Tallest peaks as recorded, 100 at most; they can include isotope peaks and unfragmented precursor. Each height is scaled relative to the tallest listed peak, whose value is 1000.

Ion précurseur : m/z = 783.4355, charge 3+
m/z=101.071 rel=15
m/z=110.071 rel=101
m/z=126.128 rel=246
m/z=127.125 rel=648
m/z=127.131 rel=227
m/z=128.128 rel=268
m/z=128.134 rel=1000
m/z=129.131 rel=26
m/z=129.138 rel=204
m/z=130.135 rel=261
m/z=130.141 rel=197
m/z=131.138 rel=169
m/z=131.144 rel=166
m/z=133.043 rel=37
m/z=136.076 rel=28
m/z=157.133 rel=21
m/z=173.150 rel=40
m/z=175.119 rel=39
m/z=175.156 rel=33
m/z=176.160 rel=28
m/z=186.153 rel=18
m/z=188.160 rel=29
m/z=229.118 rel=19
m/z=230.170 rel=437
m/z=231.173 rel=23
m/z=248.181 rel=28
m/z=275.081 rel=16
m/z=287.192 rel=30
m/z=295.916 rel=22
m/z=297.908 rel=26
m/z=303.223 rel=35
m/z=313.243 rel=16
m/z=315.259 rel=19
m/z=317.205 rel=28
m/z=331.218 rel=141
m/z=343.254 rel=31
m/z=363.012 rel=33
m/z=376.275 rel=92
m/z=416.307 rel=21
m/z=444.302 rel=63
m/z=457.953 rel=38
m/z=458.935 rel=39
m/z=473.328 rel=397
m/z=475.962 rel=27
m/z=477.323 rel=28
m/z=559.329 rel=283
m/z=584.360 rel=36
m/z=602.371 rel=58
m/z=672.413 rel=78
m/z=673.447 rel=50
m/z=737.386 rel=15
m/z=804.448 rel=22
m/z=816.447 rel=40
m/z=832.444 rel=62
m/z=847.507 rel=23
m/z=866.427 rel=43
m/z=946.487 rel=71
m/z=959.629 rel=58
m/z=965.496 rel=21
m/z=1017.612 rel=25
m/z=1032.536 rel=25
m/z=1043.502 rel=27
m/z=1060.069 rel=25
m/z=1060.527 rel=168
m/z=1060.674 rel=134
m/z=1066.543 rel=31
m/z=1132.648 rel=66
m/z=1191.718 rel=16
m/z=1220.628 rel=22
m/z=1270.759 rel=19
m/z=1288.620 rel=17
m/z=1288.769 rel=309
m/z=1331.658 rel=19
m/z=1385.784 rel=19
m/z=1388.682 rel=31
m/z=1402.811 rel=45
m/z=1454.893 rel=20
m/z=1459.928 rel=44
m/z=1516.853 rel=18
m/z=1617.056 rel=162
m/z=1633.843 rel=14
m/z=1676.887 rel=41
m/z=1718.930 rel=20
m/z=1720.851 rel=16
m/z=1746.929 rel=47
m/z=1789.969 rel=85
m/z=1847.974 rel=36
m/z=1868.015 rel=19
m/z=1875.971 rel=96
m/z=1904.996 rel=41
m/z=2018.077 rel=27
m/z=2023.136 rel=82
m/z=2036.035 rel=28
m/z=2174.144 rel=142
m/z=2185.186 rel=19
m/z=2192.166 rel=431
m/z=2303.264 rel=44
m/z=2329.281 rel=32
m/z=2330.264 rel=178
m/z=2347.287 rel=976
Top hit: (+229.16)-TIDLC(+57.02)NNPMTK(+229.16)EPK(+229.16) (almost certain)
PTMs: a TMT 6/10/11-plex tag on the N-terminus, carbamidomethylation on C5, a TMT 6/10/11-plex tag on K11 and a TMT 6/10/11-plex tag on K14; Elemental formula: C93[13C]12H177N22[15N]3O30S2; Precursor error: -0.1 ppm; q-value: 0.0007; Taxon: Homo sapiens
Ion assignments:
reporter: 126.128
reporter: 127.125
reporter: 127.131
reporter: 128.128
reporter: 128.134
reporter: 129.131
reporter: 129.138
reporter: 130.135
reporter: 130.141
reporter: 131.138
reporter: 131.144
imm(C(cam)): 133.043
tag ion: 230.170
tag ion 13C: 231.173
a1: 303.223
b1: 331.218
y1: 376.275
a2: 416.307
b2: 444.302
y2: 473.328
b3: 559.329
y3-H2O: 584.360
y3: 602.371
b4: 672.413
a5: 804.448
int PMTK(+229.16)E: 816.447
b5: 832.444
b6: 946.487
y4: 959.629
a7: 1032.536
b7-NH3: 1043.502
b7: 1060.527
y5: 1060.674
y6: 1191.718
y7-H2O: 1270.759
b9: 1288.620
y7: 1288.769
y8-NH3: 1385.784
y8: 1402.811
y9: 1516.853
y10: 1676.887
a11: 1718.930
b11: 1746.929
y11: 1789.969
a12: 1847.974
b12: 1875.971
y12: 1904.996
y13: 2018.077

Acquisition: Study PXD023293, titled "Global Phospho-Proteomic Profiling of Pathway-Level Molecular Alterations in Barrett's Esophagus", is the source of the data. The sample under study is from Homo sapiens. Sample details: material: esophageal biopsy; multiplexed: Barrett's esophagus, paired adjacent normal and non-Barrett's control biopsies. The proteins underwent trypsin digestion. The instrument in this experiment was Q Exactive HF-X. Multiply charged fragments may be listed at their singly charged m/z, since the data were charge-deconvoluted.